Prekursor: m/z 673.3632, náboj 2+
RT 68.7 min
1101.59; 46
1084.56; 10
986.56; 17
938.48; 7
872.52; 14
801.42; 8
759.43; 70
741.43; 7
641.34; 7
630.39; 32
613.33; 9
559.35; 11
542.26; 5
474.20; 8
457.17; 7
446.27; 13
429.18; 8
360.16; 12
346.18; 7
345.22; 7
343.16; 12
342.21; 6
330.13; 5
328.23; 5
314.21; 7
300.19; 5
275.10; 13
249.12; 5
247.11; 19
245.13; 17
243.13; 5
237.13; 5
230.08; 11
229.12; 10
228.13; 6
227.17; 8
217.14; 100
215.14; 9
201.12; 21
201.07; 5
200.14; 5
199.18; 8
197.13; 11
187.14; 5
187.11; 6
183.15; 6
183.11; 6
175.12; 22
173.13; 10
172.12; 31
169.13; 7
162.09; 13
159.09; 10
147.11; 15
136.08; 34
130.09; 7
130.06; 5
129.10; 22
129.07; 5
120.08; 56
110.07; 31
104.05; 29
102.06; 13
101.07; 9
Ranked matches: {"MIDNIEALTGLR": "99%"}
Modified residues: none
Formula: C57H100N16O19S
Calculated monoisotopic mass: 1344.7071 Da
Matched intensity: 56%
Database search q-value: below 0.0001
From protein: LD30467p (M1BP, Q9VHM3)
Precursor neutral mass: 1344.712 Da
Assigned peaks:
1101.59; 46 y10+
1084.56; 10 y10-NH3+
986.56; 17 y9+
938.48; 7 ?
872.52; 14 y8+
801.42; 8 ?
759.43; 70 y7+
741.43; 7 y7-H2O+
641.34; 7 ?
630.39; 32 y6+
613.33; 9 ?
559.35; 11 y5+
542.26; 5 ?
474.20; 8 b4+
457.17; 7 b4-NH3+
446.27; 13 y4+
429.18; 8 ?
360.16; 12 b3+
346.18; 7 ?
345.22; 7 y3+
343.16; 12 internal IDN
342.21; 6 ?
330.13; 5 ?
328.23; 5 ?
314.21; 7 ?
300.19; 5 ?
275.10; 13 ?
249.12; 5 ?
247.11; 19 ?
245.13; 17 b2+
243.13; 5 internal IE
237.13; 5 ?
230.08; 11 internal DN
229.12; 10 internal ID
228.13; 6 internal NI
227.17; 8 ?
217.14; 100 a2+
215.14; 9 internal LT
201.12; 21 internal ID-CO
201.07; 5 ?
200.14; 5 internal NI-CO
199.18; 8 ?
197.13; 11 internal LT-H2O
187.14; 5 internal LT-CO
187.11; 6 ?
183.15; 6 ?
183.11; 6 ?
175.12; 22 y1+
173.13; 10 ?
172.12; 31 ?
169.13; 7 ?
162.09; 13 ?
159.09; 10 ?
147.11; 15 ?
136.08; 34 ?
130.09; 7 ?
130.06; 5 ?
129.10; 22 ?
129.07; 5 ?
120.08; 56 ?
110.07; 31 ?
104.05; 29 immonium M
102.06; 13 immonium E
101.07; 9 ?

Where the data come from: Sample source (organism): Drosophila melanogaster. Proteins were proteolysed with trypsin. The measurements used Q Exactive as the mass spectrometer and HCD for fragmentation.